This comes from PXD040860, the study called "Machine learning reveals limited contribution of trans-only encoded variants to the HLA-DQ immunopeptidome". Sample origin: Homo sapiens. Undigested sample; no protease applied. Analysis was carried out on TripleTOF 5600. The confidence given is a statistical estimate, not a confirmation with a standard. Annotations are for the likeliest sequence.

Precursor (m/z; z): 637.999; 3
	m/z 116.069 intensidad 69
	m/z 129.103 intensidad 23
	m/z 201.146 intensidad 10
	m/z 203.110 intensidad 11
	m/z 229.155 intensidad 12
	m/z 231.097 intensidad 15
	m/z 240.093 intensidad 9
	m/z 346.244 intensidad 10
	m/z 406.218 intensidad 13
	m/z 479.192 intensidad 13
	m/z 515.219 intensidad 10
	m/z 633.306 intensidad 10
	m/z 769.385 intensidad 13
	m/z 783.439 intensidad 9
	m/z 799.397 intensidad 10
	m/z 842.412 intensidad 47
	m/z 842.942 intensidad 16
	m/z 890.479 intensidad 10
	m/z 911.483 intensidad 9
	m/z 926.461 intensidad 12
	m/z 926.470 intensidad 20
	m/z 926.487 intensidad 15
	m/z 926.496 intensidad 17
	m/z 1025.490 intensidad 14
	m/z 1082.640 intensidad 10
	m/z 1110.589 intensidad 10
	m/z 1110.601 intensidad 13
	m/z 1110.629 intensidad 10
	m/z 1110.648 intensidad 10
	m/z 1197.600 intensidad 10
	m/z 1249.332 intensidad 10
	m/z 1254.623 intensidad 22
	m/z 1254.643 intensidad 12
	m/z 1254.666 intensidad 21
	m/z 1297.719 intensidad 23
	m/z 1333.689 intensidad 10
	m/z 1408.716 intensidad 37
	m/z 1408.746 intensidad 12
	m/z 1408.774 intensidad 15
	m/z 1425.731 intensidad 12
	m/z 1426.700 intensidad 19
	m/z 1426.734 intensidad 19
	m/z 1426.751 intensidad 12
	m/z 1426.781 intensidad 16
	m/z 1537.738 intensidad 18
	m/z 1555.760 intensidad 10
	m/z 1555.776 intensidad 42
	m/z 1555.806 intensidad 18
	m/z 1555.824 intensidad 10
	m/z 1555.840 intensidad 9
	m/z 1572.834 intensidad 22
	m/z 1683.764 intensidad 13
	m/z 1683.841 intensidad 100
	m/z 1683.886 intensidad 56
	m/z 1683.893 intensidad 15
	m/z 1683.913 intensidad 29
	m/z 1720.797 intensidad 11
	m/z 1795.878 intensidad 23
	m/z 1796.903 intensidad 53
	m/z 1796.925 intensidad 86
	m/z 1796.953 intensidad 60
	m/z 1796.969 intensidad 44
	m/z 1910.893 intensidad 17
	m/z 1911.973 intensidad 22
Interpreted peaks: 1683.841 [b(15)]; 1796.925 [b(16)]; 116.069 [y(1)]; 842.412 [b(15)++]; 1555.776 [b(14)]; 1408.716 [b(13)-H2O]; 1911.973 [p]; 926.470 [b(7)]; 1426.734 [b(13)]; 1537.738 [b(14)-H2O]; 769.385 [b(14)-H2O++]; 1254.643 [b(11)]; 229.155 [y(2)]; 1110.589 [b(9)]
Candidate: KSIYRYDLASGATEQLP (confidence 90%)
Mods: none | Molecular formula: C85H134N22O28 | Intensity explained: 37% | Backbone bonds with an ion: 7 of 16 | Protein's organism: Homo sapiens